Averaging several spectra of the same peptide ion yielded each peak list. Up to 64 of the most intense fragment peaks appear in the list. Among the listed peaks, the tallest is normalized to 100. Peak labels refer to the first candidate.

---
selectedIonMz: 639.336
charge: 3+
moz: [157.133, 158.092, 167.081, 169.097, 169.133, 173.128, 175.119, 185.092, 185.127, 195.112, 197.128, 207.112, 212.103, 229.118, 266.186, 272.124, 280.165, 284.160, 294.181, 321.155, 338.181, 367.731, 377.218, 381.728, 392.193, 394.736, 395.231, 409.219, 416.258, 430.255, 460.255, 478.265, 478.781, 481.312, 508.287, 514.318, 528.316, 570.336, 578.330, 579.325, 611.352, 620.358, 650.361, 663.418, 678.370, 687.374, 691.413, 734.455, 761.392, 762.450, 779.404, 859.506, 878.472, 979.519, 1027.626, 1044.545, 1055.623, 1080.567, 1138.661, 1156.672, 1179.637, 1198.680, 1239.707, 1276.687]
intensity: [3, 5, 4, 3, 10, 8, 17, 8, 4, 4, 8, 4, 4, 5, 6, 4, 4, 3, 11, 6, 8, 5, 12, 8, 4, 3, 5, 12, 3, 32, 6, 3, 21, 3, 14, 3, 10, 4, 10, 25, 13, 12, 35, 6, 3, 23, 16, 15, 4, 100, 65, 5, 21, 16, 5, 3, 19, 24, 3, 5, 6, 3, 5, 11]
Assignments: 175.12 (y1 +R) | 338.18 (y2 +Y) | 409.22 (y3 +A) | 508.29 (y4 +V) | 579.33 (y5 +A) | 650.36 (y6 +A) | 779.40 (y7 +E) | 878.47 (y8 +V) | 979.52 (y9 +T) | 1080.57 (y10 +T) | 1179.64 (y11 +V) | 1276.69 (y12 +P) | 687.37 (y13++ +P) | 158.09 (y1-NH3) | 321.16 (y2-NH3) | 392.19 (y3-NH3) | 761.39 (y7-H2O) | 678.37 (y13-H2O++) | 157.13 (internal LA-CO) | 169.10 (internal AP) | 169.13 (internal PV-CO) | 185.13 (internal LA) | 195.11 (internal PP) | 197.13 (internal PV) | 212.10 (internal PN) | 229.12 (internal VE) | 272.12 (internal EAA) | 294.18 (internal PPV) | 395.23 (internal PPVT)
Likeliest peptide: M(ox)PNLAPPVTTVEAAVAYR
Reliability: good
Not ruled out: MP(ox)NLAPPVTTVEAAVAYR - speculative
Localization is not certain.
Theoretical neutral mass: 1914.9873 Da
Share of listed intensity explained: 49%
Organism: Escherichia coli
Order not fixed by the main ion series: M1-A5

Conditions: Sample: Escherichia coli. Frag. method: HCD.